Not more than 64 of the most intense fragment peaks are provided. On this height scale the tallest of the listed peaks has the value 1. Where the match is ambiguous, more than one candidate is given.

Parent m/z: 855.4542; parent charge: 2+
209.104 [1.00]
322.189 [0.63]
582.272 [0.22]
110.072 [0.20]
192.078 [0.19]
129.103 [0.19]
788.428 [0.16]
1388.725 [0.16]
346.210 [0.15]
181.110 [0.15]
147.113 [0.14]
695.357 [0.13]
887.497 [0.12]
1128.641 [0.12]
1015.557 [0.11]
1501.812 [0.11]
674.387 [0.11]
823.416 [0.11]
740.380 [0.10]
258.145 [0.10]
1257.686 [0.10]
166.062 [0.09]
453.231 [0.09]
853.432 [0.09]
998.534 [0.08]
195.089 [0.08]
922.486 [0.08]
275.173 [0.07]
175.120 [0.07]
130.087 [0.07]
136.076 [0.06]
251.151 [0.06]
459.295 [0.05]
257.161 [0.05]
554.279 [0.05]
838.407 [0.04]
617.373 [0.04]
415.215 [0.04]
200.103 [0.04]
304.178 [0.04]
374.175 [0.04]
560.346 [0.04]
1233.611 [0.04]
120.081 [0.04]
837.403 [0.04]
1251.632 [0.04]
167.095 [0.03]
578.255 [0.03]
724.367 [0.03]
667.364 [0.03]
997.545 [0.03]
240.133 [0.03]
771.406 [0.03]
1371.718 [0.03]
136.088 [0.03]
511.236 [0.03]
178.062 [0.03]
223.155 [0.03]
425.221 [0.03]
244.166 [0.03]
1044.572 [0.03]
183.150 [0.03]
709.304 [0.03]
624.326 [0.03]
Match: AHLMEIQVNGGTIAQK
Probability correct: 99%
Theoretical neutral mass: 1708.8930 Da; Explained intensity: 80%; Neutral mass: 1708.894 Da
Annotated peaks:
110.072 → imm(H)
129.103 → y1-H2O
130.087 → y1-NH3
147.113 → y1
181.110 → a2
200.103 → internal AQ
209.104 → b2
223.155 → internal HL-CO
251.151 → internal HL
257.161 → y2-H2O
258.145 → y2-NH3
275.173 → y2
304.178 → b3-H2O
322.189 → b3
346.210 → y3
374.175 → internal LME
453.231 → b4
459.295 → y4
511.236 → internal HLME
554.279 → a5
560.346 → y5
582.272 → b5
667.364 → a6
674.387 → y7
695.357 → b6
771.406 → y8-NH3
788.428 → y8
823.416 → b7
887.497 → y9
922.486 → b8
997.545 → y10-H2O
998.534 → y10-NH3
1015.557 → y10
1128.641 → y11
1233.611 → b12-H2O
1251.632 → b12
1257.686 → y12
1388.725 → y13
1501.812 → y14

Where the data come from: Digestion was done with trypsin. How were the ions fragmented? By HCD.